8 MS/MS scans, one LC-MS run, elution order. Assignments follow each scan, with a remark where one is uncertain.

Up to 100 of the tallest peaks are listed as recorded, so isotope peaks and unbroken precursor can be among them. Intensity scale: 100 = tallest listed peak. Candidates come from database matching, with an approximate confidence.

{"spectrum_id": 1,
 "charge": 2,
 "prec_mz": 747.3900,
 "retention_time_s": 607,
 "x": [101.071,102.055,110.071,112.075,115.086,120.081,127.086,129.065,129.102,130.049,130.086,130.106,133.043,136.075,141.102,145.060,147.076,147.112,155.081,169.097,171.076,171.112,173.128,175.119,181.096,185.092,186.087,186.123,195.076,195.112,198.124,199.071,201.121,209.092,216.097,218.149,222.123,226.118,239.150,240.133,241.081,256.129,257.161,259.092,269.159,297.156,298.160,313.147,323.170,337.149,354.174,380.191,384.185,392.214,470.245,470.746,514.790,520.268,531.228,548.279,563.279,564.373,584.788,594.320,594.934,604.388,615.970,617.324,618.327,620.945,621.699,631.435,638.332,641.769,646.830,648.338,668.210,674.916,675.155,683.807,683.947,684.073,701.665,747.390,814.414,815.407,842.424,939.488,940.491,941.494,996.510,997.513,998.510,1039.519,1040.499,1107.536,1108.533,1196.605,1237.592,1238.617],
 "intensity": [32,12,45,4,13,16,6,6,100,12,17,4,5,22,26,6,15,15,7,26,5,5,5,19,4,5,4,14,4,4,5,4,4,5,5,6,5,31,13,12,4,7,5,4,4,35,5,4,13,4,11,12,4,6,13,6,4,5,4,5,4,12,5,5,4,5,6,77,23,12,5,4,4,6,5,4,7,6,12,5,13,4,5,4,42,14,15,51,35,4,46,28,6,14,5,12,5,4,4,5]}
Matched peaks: 147.112 -> y1, 218.149 -> y2, 392.214 -> y4, 520.268 -> y5, 617.324 -> y6, 842.424 -> y8, 939.488 -> y9, 470.245 -> y9 2+, 996.510 -> y10, 646.830 -> y13 2+, 201.121 -> b2, 129.102 -> y1-H2O, 130.086 -> y1-NH3, 1107.536 -> y11-NH3, 173.128 -> a2, 256.129 -> int SPA, 297.156 -> int PAQ, 323.170 -> int PPQ, 354.174 -> int QPQ, 380.191 -> int QGPP, 384.185 -> int SPAQ, 548.279 -> int PPQPQ, 101.071 -> immonium Q, 130.106 -> y1-H2O isotope, 298.160 -> int PAQ isotope, 470.746 -> y9 2+ isotope, 618.327 -> y6 isotope, 940.491 -> y9 isotope, 941.494 -> y9 2nd isotope, 997.513 -> y10 isotope, 998.510 -> y10 2nd isotope, 1108.533 -> y11-NH3 isotope
Possible sequences:
1. LSPAQGPPQPQSSAK isolated at M+1, fairly high
Matched intensity: 50%

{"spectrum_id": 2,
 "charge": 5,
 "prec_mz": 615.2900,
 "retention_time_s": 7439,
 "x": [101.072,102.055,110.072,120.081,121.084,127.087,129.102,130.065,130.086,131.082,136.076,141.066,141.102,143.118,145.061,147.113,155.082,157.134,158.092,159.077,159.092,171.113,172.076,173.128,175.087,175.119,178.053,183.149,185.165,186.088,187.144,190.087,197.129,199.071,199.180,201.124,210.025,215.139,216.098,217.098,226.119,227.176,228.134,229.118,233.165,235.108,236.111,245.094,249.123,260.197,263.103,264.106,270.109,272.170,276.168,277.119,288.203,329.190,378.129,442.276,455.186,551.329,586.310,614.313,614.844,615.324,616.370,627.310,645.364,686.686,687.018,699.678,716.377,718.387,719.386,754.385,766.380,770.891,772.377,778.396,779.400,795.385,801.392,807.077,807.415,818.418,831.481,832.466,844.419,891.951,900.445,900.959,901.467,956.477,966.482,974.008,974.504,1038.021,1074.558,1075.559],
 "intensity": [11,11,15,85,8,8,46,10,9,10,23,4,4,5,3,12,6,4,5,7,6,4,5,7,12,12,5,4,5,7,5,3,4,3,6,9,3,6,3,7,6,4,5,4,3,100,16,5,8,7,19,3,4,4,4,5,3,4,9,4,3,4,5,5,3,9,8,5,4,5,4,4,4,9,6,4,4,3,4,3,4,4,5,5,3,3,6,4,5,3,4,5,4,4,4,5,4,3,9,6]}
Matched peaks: 147.113 -> y1, 260.197 -> y2, 779.400 -> y12 2+, 974.008 -> y15 2+, 807.077 -> y20 3+, 263.103 -> b2, 378.129 -> b3, 129.102 -> y1-H2O, 130.086 -> y1-NH3, 770.891 -> y12-NH3 2+, 891.951 -> y14-NH3 2+, 245.094 -> b2-H2O, 235.108 -> a2, 101.072 -> immonium Q, 102.055 -> immonium E, 110.072 -> immonium H, 120.081 -> immonium F, 121.084 -> immonium F isotope, 236.111 -> a2 isotope, 264.106 -> b2 isotope, 807.415 -> y20 3+ isotope, 974.504 -> y15 2+ isotope
Possible sequences:
1. DFDFESAN[Deamidated]AQFNKEEIDREFHNKLK, low
2. DFDFESANAQ[Deamidated]FNKEEIDREFHNKLK, very low
3. DFDFESANAQFN[Deamidated]KEEIDREFHNKLK, very low
4. DFDFESANAQFNKEEIDREFHNKLK isolated at M+1, very low

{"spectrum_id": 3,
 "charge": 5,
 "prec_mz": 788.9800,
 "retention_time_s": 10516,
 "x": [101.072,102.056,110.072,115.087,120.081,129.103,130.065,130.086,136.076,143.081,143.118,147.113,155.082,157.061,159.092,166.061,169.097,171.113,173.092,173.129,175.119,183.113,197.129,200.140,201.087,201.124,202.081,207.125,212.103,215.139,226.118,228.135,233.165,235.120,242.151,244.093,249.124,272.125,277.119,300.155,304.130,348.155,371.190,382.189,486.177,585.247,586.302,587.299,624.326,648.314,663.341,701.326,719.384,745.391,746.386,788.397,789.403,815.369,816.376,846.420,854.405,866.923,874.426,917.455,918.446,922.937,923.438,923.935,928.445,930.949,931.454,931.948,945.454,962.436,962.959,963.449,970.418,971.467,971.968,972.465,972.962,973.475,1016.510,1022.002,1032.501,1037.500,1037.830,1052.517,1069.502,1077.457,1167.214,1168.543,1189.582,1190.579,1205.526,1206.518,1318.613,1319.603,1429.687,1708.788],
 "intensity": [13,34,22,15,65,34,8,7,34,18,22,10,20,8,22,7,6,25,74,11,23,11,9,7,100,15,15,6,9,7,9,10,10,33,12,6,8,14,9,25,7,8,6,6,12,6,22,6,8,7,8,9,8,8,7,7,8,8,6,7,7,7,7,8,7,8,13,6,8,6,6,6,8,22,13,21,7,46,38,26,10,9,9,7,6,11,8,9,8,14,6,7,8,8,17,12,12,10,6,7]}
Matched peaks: 175.119 -> y1, 586.302 -> y4, 701.326 -> y5, 815.369 -> y6, 962.436 -> y7, 1077.457 -> y8, 1205.526 -> y9, 1318.613 -> y10, 854.405 -> y13 2+, 922.937 -> y14 2+, 971.467 -> y15 2+, 1167.214 -> y28 3+, 201.087 -> b2, 300.155 -> b3, 371.190 -> b4, 945.454 -> b9, 1429.687 -> y11-NH3, 962.959 -> y15-NH3 2+, 928.445 -> b9-NH3, 173.092 -> a2, 115.087 -> int AA-CO, 143.081 -> int AA, 143.118 -> int VA-CO, 171.113 -> int VA, 197.129 -> int VP, 200.140 -> int LN-CO, 207.125 -> int PH-CO, 212.103 -> int PN, 228.135 -> int LN, 235.120 -> int PH, 242.151 -> int IQ, 244.093 -> int QD, 249.124 -> int TF, 272.125 -> int AAE, 277.119 -> int EF, 348.155 -> int AEF, 382.189 -> int PHF, 624.326 -> int PHFNK, 101.072 -> immonium Q, 102.056 -> immonium E, 110.072 -> immonium H, 120.081 -> immonium F, 136.076 -> immonium Y, 816.376 -> y6 isotope, 923.438 -> y14 2+ isotope, 923.935 -> y14 2+ 2nd isotope, 971.968 -> y15 2+ isotope, 972.465 -> y15 2+ 2nd isotope, 972.962 -> y15 2+ 3rd isotope
Possible sequences:
1. AEVAAEFLNDRVPNC[Carbamidomethyl]N[Deamidated]VVPHFNKIQDFNDTFYR, low
2. AEVAAEFLNDRVPN[Deamidated]C[Carbamidomethyl]NVVPHFNKIQDFNDTFYR, very low
3. AEVAAEFLN[Deamidated]DRVPNC[Carbamidomethyl]NVVPHFNKIQDFNDTFYR, very low
4. AEVAAEFLNDRVPNC[Carbamidomethyl]NVVPHFNKIQDFNDTFYR isolated at M+1, very low

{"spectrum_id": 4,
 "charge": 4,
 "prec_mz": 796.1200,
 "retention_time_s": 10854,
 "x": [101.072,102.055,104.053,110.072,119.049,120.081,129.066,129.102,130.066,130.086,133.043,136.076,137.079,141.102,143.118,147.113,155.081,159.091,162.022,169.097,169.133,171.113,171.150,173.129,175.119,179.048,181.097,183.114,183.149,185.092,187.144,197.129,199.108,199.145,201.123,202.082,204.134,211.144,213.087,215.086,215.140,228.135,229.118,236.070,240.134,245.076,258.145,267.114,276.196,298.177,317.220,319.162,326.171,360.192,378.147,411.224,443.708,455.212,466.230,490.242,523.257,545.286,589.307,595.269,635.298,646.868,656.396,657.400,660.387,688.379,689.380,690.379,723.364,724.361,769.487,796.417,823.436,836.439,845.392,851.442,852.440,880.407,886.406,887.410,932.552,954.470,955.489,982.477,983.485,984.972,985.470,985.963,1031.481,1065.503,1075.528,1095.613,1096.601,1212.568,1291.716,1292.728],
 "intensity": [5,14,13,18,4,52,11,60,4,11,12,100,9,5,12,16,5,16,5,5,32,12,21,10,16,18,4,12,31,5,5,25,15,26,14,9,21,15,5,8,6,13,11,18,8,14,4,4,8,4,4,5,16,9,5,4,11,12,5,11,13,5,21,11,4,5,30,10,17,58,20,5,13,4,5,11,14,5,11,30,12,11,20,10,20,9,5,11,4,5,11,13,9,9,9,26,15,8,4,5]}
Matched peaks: 147.113 -> y1, 204.134 -> y2, 319.162 -> y3, 466.230 -> y4, 595.269 -> y5, 723.364 -> y6, 836.439 -> y7, 984.972 -> y16 2+, 490.242 -> b4, 589.307 -> b5, 688.379 -> b6, 851.442 -> b7, 982.477 -> b8, 1212.568 -> b10, 129.102 -> y1-H2O, 130.086 -> y1-NH3, 1075.528 -> y9-NH3, 1065.503 -> b9-H2O, 660.387 -> a6, 326.171 -> int PID, 455.212 -> int EPID, 101.072 -> immonium Q, 102.055 -> immonium E, 104.053 -> immonium M, 120.081 -> immonium F, 133.043 -> immonium C(cam), 136.076 -> immonium Y, 137.079 -> immonium Y isotope, 689.380 -> b6 isotope, 690.379 -> b6 2nd isotope, 724.361 -> y6 isotope, 852.440 -> b7 isotope, 983.485 -> b8 isotope, 985.470 -> y16 2+ isotope, 985.963 -> y16 2+ 2nd isotope
Possible sequences:
1. RGFEVVYMTEPIDEYC[Carbamidomethyl]VQQLKEFDGK isolated at M+1, low
2. RGFEVVYMTEPIDEYC[Carbamidomethyl]VQ[Deamidated]QLKEFDGK, very low
3. RGFEVVYMTEPIDEYC[Carbamidomethyl]VQQ[Deamidated]LKEFDGK, very low

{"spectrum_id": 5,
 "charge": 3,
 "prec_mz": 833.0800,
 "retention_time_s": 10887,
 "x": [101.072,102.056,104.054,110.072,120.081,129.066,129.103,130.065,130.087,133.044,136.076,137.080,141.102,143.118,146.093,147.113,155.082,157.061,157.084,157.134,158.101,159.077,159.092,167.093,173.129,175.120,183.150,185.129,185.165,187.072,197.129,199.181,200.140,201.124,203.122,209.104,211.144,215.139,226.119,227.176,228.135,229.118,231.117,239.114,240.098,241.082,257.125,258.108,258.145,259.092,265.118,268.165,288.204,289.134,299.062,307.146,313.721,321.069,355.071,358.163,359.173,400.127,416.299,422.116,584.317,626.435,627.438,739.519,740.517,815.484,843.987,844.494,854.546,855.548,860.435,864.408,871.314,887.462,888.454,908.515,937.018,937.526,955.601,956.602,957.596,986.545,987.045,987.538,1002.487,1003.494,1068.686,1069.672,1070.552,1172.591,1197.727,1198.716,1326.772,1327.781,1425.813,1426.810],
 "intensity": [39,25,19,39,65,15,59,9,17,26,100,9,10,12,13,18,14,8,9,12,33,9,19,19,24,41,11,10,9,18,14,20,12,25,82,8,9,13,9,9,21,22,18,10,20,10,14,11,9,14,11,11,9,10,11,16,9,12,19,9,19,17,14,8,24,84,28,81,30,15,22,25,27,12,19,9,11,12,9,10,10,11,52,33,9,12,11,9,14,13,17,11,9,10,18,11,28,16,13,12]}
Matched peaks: 175.120 -> y1, 288.204 -> y2, 416.299 -> y3, 626.435 -> y5, 313.721 -> y5 2+, 739.519 -> y6, 854.546 -> y7, 955.601 -> y8, 1068.686 -> y9, 1197.727 -> y10, 1326.772 -> y11, 231.117 -> b2, 359.173 -> b3, 200.140 -> y3-NH3 2+, 203.122 -> a2, 358.163 -> int VEE, 422.116 -> int C[Carbamidomethyl]C[Carbamidomethyl]T, 101.072 -> immonium Q, 102.056 -> immonium E, 104.054 -> immonium M, 133.044 -> immonium C(cam), 136.076 -> immonium Y, 137.080 -> immonium Y isotope, 627.438 -> y5 isotope, 740.517 -> y6 isotope, 855.548 -> y7 isotope, 956.602 -> y8 isotope, 1327.781 -> y11 isotope
Possible sequences:
1. MVQQC[Carbamidomethyl]C[Carbamidomethyl]TYVEEITDLPIKLR isolated at M+1, fairly high
2. MVQQ[Deamidated]C[Carbamidomethyl]C[Carbamidomethyl]TYVEEITDLPIKLR, very low
Deamidation and a 13C precursor both add about 1 Da.
Matched intensity: 44%

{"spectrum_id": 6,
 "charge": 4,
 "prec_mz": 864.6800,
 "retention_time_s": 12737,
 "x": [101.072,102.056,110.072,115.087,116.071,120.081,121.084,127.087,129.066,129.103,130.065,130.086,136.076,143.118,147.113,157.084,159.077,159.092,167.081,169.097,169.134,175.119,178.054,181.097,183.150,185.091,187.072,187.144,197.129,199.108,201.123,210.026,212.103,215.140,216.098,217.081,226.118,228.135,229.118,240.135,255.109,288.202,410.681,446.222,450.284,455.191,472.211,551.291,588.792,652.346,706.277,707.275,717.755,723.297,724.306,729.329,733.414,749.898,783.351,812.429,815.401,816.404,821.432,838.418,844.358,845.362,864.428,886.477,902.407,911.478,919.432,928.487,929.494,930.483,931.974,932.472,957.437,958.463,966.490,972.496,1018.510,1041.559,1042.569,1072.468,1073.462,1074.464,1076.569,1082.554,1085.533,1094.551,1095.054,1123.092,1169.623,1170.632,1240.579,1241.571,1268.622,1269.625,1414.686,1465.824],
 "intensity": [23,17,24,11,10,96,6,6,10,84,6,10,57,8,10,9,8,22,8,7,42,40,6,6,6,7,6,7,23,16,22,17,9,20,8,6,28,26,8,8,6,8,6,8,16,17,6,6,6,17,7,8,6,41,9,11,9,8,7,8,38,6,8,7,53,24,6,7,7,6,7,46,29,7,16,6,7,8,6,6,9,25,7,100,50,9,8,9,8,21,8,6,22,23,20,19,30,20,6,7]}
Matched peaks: 175.119 -> y1, 450.284 -> y3, 652.346 -> y5, 815.401 -> y6, 928.487 -> y7, 1041.559 -> y8, 1169.623 -> y9, 1094.551 -> y19 2+, 472.211 -> b4, 729.329 -> b6, 844.358 -> b7, 957.437 -> b8, 1072.468 -> b9, 1085.533 -> y19-H2O 2+, 255.109 -> b2-NH3, 455.191 -> b4-NH3, 159.077 -> int AD-CO, 169.134 -> int PV-CO, 187.072 -> int AD, 197.129 -> int PV, 201.123 -> int DI-CO, 212.103 -> int PN, 226.118 -> int PQ, 228.135 -> int VQ, 229.118 -> int DI, 101.072 -> immonium Q, 102.056 -> immonium E, 120.081 -> immonium F, 136.076 -> immonium Y, 159.092 -> immonium W, 121.084 -> immonium F isotope, 816.404 -> y6 isotope, 845.362 -> b7 isotope, 929.494 -> y7 isotope, 1042.569 -> y8 isotope, 1073.462 -> b9 isotope, 1074.464 -> b9 2nd isotope, 1095.054 -> y19 2+ isotope, 1170.632 -> y9 isotope
Possible sequences:
1. DRAEWADIDPVPQN[Deamidated]DGPNPVVQIIYSDKFR, very low
2. DRAEWADIDPVPQNDGPNPVVQ[Deamidated]IIYSDKFR, very low
3. DRAEWADIDPVPQNDGPN[Deamidated]PVVQIIYSDKFR, very low
4. DRAEWADIDPVPQ[Deamidated]NDGPNPVVQIIYSDKFR, very low
Positional isomers that this scan does not fully resolve.

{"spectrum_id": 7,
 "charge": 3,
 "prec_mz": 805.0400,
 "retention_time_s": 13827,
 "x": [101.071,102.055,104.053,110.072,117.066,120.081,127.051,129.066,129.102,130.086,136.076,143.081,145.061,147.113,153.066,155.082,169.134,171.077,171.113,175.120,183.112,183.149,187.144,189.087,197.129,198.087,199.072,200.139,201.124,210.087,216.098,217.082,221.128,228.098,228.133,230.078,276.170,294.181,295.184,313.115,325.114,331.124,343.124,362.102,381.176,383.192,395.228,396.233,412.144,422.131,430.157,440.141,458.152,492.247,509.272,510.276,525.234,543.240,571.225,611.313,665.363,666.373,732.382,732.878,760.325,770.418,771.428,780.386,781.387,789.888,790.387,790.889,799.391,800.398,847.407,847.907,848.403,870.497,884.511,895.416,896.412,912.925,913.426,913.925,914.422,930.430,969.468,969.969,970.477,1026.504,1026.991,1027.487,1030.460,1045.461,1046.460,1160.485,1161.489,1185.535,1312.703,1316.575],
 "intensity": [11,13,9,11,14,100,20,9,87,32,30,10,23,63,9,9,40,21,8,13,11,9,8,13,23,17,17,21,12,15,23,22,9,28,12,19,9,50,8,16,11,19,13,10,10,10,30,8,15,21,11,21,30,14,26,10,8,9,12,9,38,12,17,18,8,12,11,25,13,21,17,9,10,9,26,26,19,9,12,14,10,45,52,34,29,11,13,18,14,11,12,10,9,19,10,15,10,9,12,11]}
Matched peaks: 147.113 -> y1, 294.181 -> y2, 395.228 -> y3, 509.272 -> y4, 665.363 -> y6, 780.386 -> y7, 895.416 -> y8, 611.313 -> y11 2+, 732.382 -> y13 2+, 789.888 -> y14 2+, 847.407 -> y15 2+, 912.925 -> y16 2+, 969.468 -> y17 2+, 145.061 -> b2, 129.102 -> y1-H2O, 130.086 -> y1-NH3, 276.170 -> y2-H2O, 492.247 -> y4-NH3, 127.051 -> b2-H2O, 228.098 -> b3-H2O, 343.124 -> b4-H2O, 458.152 -> b5-NH3, 117.066 -> a2, 171.077 -> int ST-H2O, 171.113 -> int AV, 189.087 -> int ST, 198.087 -> int NT-H2O, 199.072 -> int TD-H2O, 200.139 -> int NL-CO, 216.098 -> int NT, 217.082 -> int TD, 228.133 -> int NL, 230.078 -> int DN, 313.115 -> int TDN-H2O, 331.124 -> int TDN, 362.102 -> int MDD, 102.055 -> immonium E, 104.053 -> immonium M, 120.081 -> immonium F, 295.184 -> y2 isotope, 396.233 -> y3 isotope, 510.276 -> y4 isotope, 666.373 -> y6 isotope, 732.878 -> y13 2+ isotope, 781.387 -> y7 isotope, 790.387 -> y14 2+ isotope, 790.889 -> y14 2+ 2nd isotope, 847.907 -> y15 2+ isotope, 848.403 -> y15 2+ 2nd isotope, 896.412 -> y8 isotope, 913.426 -> y16 2+ isotope, 913.925 -> y16 2+ 2nd isotope, 914.422 -> y16 2+ 3rd isotope, 969.969 -> y17 2+ isotope, 970.477 -> y17 2+ 2nd isotope
Possible sequences:
1. GSTDNLMDDIERAVDDGVNTFK isolated at M+1, fairly high
Matched intensity: 69%

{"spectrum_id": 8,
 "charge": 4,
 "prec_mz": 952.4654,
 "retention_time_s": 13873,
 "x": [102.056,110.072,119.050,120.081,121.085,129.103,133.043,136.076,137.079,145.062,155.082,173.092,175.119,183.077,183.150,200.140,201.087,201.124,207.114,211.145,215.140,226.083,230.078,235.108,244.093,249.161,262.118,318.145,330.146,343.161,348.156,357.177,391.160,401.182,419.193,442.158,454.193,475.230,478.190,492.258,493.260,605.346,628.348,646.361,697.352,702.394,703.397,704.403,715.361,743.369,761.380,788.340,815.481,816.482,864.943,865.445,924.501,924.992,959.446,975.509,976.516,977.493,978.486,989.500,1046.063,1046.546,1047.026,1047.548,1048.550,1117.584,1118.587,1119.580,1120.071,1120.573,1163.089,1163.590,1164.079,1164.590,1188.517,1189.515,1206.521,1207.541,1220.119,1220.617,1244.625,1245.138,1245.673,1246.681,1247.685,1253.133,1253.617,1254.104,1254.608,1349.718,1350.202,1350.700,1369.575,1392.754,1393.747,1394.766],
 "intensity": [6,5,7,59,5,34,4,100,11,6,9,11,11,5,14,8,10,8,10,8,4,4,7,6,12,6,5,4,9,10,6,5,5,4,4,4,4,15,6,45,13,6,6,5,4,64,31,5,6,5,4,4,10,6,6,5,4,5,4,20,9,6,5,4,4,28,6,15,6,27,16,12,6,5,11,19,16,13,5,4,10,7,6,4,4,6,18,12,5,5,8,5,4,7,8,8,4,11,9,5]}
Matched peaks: 175.119 -> y1, 492.258 -> y4, 605.346 -> y5, 702.394 -> y6, 815.481 -> y7, 975.509 -> y8, 1046.546 -> y9, 1117.584 -> y10, 1245.673 -> y11, 1392.754 -> y12, 924.501 -> y16 2+, 1163.089 -> y20 2+, 201.087 -> b2, 348.156 -> b3, 419.193 -> b4, 646.361 -> b6, 761.380 -> b7, 1206.521 -> b12, 475.230 -> y4-NH3, 183.077 -> b2-H2O, 330.146 -> b3-H2O, 401.182 -> b4-H2O, 628.348 -> b6-H2O, 743.369 -> b7-H2O, 959.446 -> b9-H2O, 1188.517 -> b12-H2O, 102.056 -> a1, 173.092 -> a2, 155.082 -> int PG, 183.150 -> int LP-CO, 200.140 -> int AK, 201.124 -> int IS, 207.114 -> int SF-CO, 211.145 -> int LP, 226.083 -> int NE-H2O, 230.078 -> int ND, 235.108 -> int SF, 244.093 -> int NE, 262.118 -> int FN, 318.145 -> int PGY, 343.161 -> int LND, 357.177 -> int NEL, 391.160 -> int FNE, 478.190 -> int SFNE, 120.081 -> immonium F, 133.043 -> immonium C(cam), 136.076 -> immonium Y, 121.085 -> immonium F isotope, 137.079 -> immonium Y isotope, 493.260 -> y4 isotope, 703.397 -> y6 isotope, 704.403 -> y6 2nd isotope, 816.482 -> y7 isotope, 976.516 -> y8 isotope, 1047.548 -> y9 isotope, 1048.550 -> y9 2nd isotope, 1118.587 -> y10 isotope, 1163.590 -> y20 2+ isotope, 1189.515 -> b12-H2O isotope, 1246.681 -> y11 isotope, 1247.685 -> y11 2nd isotope, 1393.747 -> y12 isotope
Possible sequences:
1. EAFAKVDTDGN[Deamidated]GYISFNELNDLFKAAC[Carbamidomethyl]LPLPGYR, fairly high
Matched intensity: 76%

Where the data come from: Organism of origin: Homo sapiens. Sample details: material: peripheral blood mononuclear cells; treatment: untreated control; extract: cytoplasmic proteins; method: LC-MS/MS, Q Exactive. The enzyme used for digestion was trypsin. The fragments were produced by HCD.